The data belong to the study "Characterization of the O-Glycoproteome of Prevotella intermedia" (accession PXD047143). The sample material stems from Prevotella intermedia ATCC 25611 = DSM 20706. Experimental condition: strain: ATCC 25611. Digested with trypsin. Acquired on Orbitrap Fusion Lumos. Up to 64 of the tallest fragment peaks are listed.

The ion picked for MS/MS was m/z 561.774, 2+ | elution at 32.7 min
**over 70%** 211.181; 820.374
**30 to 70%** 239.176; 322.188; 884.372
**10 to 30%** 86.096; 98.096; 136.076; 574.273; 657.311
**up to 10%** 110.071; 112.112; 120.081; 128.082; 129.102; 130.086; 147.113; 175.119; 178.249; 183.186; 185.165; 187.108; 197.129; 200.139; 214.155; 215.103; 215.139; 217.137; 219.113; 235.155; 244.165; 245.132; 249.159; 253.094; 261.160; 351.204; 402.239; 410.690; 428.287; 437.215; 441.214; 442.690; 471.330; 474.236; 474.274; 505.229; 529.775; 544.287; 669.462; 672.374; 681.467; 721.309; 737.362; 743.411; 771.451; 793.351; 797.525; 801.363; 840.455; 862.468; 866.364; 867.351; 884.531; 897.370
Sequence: [Delta:H(2)C(2)]-LVYM[Oxidation]HDFR
Probability correct: 0.50
Alternatives: none of these 0.50
Precursor neutral mass: 1121.533 Da
Identified fragments:
86.10  Imm-L/I
110.07  Imm-H
112.11  a1+
120.08  Imm-F
136.08  Imm-Y
175.12  y1+
211.18  a2+
239.18  b2+
253.09  internal HD
322.19  y2+
402.24  b3+
410.69  y6-CH4SO++
437.22  y3+
442.69  y6++
529.78  p-CH4SO++
574.27  y4+
657.31  y5-CH4SO+
721.31  y5+
737.36  b6-CH4SO+
801.36  b6+
820.37  y6-CH4SO+
866.36  y6-H2O+
867.35  y6-NH3+
884.37  y6+